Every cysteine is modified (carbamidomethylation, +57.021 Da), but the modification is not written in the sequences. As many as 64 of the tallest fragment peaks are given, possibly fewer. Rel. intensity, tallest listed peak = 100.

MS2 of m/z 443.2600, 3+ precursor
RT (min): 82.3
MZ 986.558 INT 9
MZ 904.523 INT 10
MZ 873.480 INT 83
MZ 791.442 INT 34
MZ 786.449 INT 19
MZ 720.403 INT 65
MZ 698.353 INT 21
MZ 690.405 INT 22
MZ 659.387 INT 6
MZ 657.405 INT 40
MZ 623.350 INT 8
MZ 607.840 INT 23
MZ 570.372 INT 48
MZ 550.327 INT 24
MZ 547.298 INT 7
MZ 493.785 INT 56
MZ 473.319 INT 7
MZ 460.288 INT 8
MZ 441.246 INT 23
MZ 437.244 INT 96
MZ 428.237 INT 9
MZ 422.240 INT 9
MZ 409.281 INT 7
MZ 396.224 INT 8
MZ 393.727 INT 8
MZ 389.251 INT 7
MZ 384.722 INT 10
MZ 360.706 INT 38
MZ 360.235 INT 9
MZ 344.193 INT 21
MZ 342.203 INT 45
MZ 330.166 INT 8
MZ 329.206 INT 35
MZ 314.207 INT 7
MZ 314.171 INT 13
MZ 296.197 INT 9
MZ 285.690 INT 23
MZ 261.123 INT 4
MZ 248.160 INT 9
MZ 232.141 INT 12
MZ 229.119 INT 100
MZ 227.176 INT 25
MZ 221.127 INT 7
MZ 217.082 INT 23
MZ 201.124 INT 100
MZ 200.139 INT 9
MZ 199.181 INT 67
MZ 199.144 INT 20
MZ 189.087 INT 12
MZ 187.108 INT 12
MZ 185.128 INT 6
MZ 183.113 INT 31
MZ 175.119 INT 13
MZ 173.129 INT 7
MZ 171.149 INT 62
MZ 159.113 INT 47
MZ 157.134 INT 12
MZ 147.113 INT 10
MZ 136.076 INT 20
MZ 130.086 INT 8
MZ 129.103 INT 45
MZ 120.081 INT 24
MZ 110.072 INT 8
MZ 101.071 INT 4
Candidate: LDLISESPIKGR
Confidence in the match: 99%
Modified residues: none; Molecular formula: C58H102N16O19; Organism: Homo sapiens; Precursor neutral mass: 1326.758 Da; Stretches of unproven order: none
Identified fragments: y1 +R 175.119, y2 +G 232.141, y3 +K 360.235, y4 +I 473.319, y5 +P 570.372, y5^2+ 285.690, y6 +S 657.405, y6^2+ 329.206, y7 +E 786.449, y7^2+ 393.727, y8 +S 873.480, y8^2+ 437.244, y9 +I 986.558, y9^2+ 493.785, y10^2+ +L 550.327, y11^2+ +D 607.840, b2 +LD 229.119, b3 +L 342.203, y7-H2O^2+ 384.722, y8-H2O^2+ 428.237, a2 201.124, a3 314.207, internal SE-CO 189.087, internal LI-CO 199.181, internal SE 217.082, internal LI 227.176, internal ISE 330.166

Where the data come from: Sample from Homo sapiens. Peptides were fragmented with HCD.